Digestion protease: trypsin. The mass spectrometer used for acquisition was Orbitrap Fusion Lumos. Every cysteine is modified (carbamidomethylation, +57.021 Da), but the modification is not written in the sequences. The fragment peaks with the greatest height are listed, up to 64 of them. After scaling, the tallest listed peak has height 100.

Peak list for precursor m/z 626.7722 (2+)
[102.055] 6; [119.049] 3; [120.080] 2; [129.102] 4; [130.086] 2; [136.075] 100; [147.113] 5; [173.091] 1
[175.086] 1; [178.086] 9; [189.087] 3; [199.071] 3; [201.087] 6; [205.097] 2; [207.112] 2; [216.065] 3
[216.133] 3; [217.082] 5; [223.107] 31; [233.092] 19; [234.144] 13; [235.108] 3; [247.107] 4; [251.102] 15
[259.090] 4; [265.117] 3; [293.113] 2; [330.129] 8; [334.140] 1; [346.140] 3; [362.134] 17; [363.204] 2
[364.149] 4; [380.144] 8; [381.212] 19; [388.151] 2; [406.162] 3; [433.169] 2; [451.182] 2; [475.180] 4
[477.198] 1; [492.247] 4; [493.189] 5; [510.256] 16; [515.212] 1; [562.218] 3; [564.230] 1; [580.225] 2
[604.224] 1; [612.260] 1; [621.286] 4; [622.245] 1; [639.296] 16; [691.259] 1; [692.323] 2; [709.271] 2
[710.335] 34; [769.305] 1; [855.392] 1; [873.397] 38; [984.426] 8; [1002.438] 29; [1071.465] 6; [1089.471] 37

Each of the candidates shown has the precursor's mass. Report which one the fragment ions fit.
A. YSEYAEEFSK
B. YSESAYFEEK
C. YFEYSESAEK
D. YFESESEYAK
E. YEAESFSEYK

Selected: A, YSEYAEEFSK. A count of matched b and y ions gives 11 for A, 6 for B, 2 for C, 4 for D and 6 for E.

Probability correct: 99%
Ion assignments: 102.055 (immonium E); 120.080 (immonium F); 129.102 (y1-18); 130.086 (y1-17); 136.075 (immonium Y); 147.113 (y1); 173.091 (AE-28 internal); 189.087 (SE-28 internal); 199.071 (SE-18 internal); 201.087 (AE internal); 207.112 (YA-28 internal); 216.133 (y2-18); 217.082 (SE internal); 223.107 (a2); 233.092 (b2-18); 234.144 (y2); 235.108 (YA internal); 251.102 (b2); 259.090 (EE internal); 265.117 (EY-28 internal); 293.113 (EY internal); 330.129 (AEE internal); 346.140 (EYA-18 internal); 362.134 (b3-18); 363.204 (y3-18); 364.149 (EYA internal); 380.144 (b3); 381.212 (y3); 388.151 (EEF-18 internal); 406.162 (EEF internal); 451.182 (SEYA internal); 477.198 (AEEF internal); 492.247 (y4-18); 493.189 (EYAE internal); 510.256 (y4); 621.286 (y5-18); 639.296 (y5); 692.323 (y6-18); 710.335 (y6); 855.392 (y7-18); 873.397 (y7); 984.426 (y8-18); 1002.438 (y8); 1071.465 (y9-18); 1089.471 (y9)